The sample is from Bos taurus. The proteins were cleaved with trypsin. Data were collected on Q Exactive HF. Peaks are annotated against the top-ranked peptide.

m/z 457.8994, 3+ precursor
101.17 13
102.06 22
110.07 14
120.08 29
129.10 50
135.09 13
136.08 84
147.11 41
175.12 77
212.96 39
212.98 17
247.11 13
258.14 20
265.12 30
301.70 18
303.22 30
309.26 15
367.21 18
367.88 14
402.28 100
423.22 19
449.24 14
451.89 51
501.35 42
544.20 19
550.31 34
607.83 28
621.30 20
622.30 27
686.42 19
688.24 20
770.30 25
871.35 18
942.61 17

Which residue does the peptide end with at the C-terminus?
The residue is arginine (R).

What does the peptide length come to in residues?
11 residues in total.

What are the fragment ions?
102.06	immonium E
175.12	y1
301.70	y5^2+
303.22	y2
367.21	y9^3+
402.28	y3
451.89	p-H2O^3+
501.35	y4
544.20	b4
550.31	y9^2+
607.83	y10^2+
770.30	b6
871.35	b7

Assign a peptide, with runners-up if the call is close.
(fo)-EDDRPETVVKR, probability 85%